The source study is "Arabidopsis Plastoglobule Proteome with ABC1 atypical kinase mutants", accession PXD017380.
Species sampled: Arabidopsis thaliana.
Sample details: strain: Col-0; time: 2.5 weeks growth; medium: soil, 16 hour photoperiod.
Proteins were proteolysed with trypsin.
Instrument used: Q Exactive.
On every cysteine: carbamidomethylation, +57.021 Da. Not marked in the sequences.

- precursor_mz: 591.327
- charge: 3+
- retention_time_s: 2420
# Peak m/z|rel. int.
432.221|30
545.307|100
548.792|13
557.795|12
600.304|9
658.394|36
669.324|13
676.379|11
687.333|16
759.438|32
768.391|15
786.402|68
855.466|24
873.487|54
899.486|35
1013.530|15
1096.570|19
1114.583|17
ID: KDQVESVINTIIEGAR (0.99)
Modifications: none
Calculated monoisotopic mass: 1770.9476 Da
Share of listed intensity explained: 98%
Bond coverage: 8 of 15
Protein's organism: Arabidopsis thaliana
Neutral mass: 1770.959 Da
Annotation: [(432.22, "y4"), (545.31, "y5"), (548.79, "b10-H2O^2"), (557.80, "b10^2"), (600.30, "b5"), (658.39, "y6"), (669.32, "b6-H2O"), (687.33, "b6"), (759.44, "y7"), (768.39, "b7-H2O"), (786.40, "b7"), (855.47, "y8-H2O"), (873.49, "y8"), (899.49, "b8"), (1013.53, "b9"), (1096.57, "b10-H2O"), (1114.58, "b10")]